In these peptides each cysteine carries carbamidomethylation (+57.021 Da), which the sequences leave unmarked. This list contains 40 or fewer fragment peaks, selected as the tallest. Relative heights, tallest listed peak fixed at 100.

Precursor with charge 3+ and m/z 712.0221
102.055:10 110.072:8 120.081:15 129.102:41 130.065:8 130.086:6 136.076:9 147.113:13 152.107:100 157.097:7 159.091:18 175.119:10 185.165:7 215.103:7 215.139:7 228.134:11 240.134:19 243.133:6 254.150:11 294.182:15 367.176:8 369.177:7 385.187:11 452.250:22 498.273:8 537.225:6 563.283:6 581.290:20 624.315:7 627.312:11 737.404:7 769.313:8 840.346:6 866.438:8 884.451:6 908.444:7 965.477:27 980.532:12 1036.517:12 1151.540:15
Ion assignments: y1 +K 147.113, y2 +F 294.182, y4 +GT 452.250, y5 +E 581.290, y7 +K(+68.03)M 908.444, y8 +G 965.477, y9 +A 1036.517, y10 +D 1151.540, b7 884.451, y1-H2O 129.102, y1-NH3 130.086, y5-H2O 563.283, b2-H2O 240.134, b5-H2O 624.315, b6-H2O 737.404, b7-H2O 866.438, a1 102.055, int(VD) 215.103, int(LE-CO) 215.139, int(LE) 243.133, int(GK(+68.03)) 254.150, int(PTW-H2O) 367.176, int(PTW) 385.187, int(PTWL) 498.273, int(PTWLE) 627.312, immonium F 120.081, immonium W 159.091
Best match: EKPTWLEVDAGK(+68.03)MEGTFK, very high
Mods: crotonylation on K12; Theoretical neutral mass: 2133.0452 Da; Error: -0.4 ppm; Share of listed intensity explained: 64%; Bond coverage: 9 of 17; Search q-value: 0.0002; Protein's organism: Escherichia coli

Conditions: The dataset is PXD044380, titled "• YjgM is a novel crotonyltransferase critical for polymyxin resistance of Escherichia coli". The sample was sourced from Escherichia coli. Peptides were produced with trypsin as the protease. Fragmentation was carried out by HCD, with Q Exactive as the instrument.